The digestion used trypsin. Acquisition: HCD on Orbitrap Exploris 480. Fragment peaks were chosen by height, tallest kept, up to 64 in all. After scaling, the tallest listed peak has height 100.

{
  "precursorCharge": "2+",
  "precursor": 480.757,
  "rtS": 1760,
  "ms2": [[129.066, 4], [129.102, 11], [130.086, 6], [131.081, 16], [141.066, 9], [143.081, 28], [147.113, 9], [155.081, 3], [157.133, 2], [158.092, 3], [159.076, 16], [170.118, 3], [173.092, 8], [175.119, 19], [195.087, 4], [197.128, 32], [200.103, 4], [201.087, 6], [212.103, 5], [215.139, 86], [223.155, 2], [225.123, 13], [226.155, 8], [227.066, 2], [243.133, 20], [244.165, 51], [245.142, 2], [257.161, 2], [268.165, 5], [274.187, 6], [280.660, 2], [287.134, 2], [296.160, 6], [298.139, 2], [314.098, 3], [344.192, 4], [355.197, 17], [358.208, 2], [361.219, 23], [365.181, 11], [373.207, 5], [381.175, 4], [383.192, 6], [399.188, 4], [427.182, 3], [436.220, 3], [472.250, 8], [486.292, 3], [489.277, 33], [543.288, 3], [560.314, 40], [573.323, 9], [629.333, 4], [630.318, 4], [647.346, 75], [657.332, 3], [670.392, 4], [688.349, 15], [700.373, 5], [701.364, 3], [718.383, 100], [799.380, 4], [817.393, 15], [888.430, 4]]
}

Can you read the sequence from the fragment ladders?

Neutral precursor mass: 959.499 Da, from m/z 480.757 at charge 2+.

y series, C-terminal end first, starting from the mass of water plus a proton (19.018):
y1 175.119: +156.101 = R
y2 274.187: +99.068 = V
y3 361.219: +87.032 = S
y4 489.277: +128.058 = Q
y5 560.314: +71.037 = A
y6 647.346: +87.032 = S
y7 718.383: +71.037 = A
Gap from the last y ion to MH+: 242.12 = a gap (could be E + L/I, or K + N, in either order)

These steps get as far as [gap 242.12]ASAQSVR, leaving the gaps open.

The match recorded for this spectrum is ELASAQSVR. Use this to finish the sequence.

EL weighs 242.127, for the gap of 242.12.
Calculated mass 959.504 Da; observed 959.499 Da.

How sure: 99%
Fragment assignments:
mz,ion
175.119,y1
274.187,y2
361.219,y3
489.277,y4
245.142,y4^2
560.314,y5
280.660,y5^2
647.346,y6
718.383,y7
243.133,b2
158.092,y1-NH3
257.161,y2-NH3
344.192,y3-NH3
543.288,y5-NH3
629.333,y6-H2O
630.318,y6-NH3
700.373,y7-H2O
225.123,b2-H2O
296.160,b3-H2O
383.192,b4-H2O
215.139,a2
131.081,internal AS-CO
141.066,internal AS-H2O
159.076,internal AS
200.103,internal AQ
287.134,internal SAQ
Likely interfering peptide: AAEDSIEPK [z=2] - b2 143.081, y1 147.113, y2 244.165, y3 373.207, y4 486.292, y5 573.323, y6 688.349, y7 817.393, y8 888.430